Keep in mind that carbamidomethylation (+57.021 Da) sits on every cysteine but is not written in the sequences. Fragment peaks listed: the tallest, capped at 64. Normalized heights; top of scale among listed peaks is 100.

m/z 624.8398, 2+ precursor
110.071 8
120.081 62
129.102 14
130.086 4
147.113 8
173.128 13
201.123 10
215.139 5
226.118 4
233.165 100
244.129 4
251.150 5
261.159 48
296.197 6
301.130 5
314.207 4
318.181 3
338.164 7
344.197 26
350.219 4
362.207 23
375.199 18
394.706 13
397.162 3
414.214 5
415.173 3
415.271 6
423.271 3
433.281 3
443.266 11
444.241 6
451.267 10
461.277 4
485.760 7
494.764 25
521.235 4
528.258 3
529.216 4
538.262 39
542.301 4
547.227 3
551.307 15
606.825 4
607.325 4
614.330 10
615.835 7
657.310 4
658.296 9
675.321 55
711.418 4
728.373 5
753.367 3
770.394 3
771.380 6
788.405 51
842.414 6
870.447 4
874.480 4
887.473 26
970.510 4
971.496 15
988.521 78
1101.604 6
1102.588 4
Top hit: FLTVLHYNNK - possible, 50%; FLTVIHYNNK - possible, 50%
The sequence fits with Ile and with Leu.
Neutral mass: 1247.665 Da
Peak identities (first sequence):
110.071	H immonium
120.081	F immonium
129.102	y1-H2O
130.086	y1-NH3
147.113	y1
173.128	int. TV-CO
201.123	int. TV
215.139	int. LT
233.165	a2
244.129	y2-NH3
251.150	int. LH
261.159	b2
296.197	int. LTV-H2O
301.130	int. HY
314.207	int. LTV
338.164	y5^2+
344.197	b3-H2O
350.219	int. VLH
362.207	b3
375.199	y3
394.706	y6^2+
414.214	int. LHY
415.173	int. HYN
433.281	a4
443.266	b4-H2O
444.241	y7^2+
451.267	int. TVLH
461.277	b4
485.760	b8-H2O^2+
494.764	b8^2+
521.235	y4-NH3
528.258	int. LHYN
529.216	int. HYNN
538.262	y4
542.301	y9-H2O^2+
551.307	y9^2+
615.835	parent-H2O^2+
658.296	y5-NH3
675.321	y5
711.418	b6
771.380	y6-NH3
788.405	y6
870.447	y7-NH3
874.480	b7
887.473	y7
970.510	b8-H2O
971.496	b8-NH3
988.521	b8
1101.604	y9

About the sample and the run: The sample was obtained from Prevotella intermedia ATCC 25611 = DSM 20706. The sample: strain: ATCC 25611. The digestion used trypsin. MS instrument: Orbitrap Fusion Lumos.